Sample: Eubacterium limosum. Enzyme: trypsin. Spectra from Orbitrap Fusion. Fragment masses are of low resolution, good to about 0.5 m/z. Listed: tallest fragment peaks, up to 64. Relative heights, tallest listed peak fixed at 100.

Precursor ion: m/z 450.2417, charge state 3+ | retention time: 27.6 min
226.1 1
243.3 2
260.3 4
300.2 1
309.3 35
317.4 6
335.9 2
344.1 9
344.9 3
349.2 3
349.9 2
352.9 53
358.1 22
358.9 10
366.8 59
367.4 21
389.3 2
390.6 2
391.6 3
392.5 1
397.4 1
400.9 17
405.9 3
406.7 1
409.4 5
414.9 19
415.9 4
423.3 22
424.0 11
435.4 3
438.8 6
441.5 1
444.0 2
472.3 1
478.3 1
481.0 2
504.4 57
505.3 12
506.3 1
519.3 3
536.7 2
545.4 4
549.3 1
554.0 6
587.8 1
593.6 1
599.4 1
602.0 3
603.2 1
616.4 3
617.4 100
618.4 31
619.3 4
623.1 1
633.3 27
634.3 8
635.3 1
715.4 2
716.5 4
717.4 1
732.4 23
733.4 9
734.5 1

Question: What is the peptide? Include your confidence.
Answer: NKFENVLDEIK (prob. 0.99)

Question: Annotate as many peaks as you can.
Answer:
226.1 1 ?
243.3 2 ?
260.3 4 ?
300.2 1 ?
309.3 35 y5^2
317.4 6 b5^2
335.9 2 ?
344.1 9 ?
344.9 3 ?
349.2 3 ?
349.9 2 ?
352.9 53 ?
358.1 22 ?
358.9 10 ?
366.8 59 b6^2
367.4 21 ?
389.3 2 y3
390.6 2 ?
391.6 3 ?
392.5 1 ?
397.4 1 ?
400.9 17 ?
405.9 3 ?
406.7 1 ?
409.4 5 ?
414.9 19 ?
415.9 4 ?
423.3 22 b7^2
424.0 11 ?
435.4 3 ?
438.8 6 ?
441.5 1 ?
444.0 2 ?
472.3 1 ?
478.3 1 ?
481.0 2 ?
504.4 57 y4
505.3 12 y4 isotope
506.3 1 ?
519.3 3 b4
536.7 2 ?
545.4 4 ?
549.3 1 ?
554.0 6 y9^2
587.8 1 ?
593.6 1 ?
599.4 1 ?
602.0 3 b10^2
603.2 1 ?
616.4 3 ?
617.4 100 y5
618.4 31 y5 isotope
619.3 4 ?
623.1 1 ?
633.3 27 b5
634.3 8 b5 isotope
635.3 1 ?
715.4 2 ?
716.5 4 y6
717.4 1 y6 isotope
732.4 23 b6
733.4 9 b6 isotope
734.5 1 ?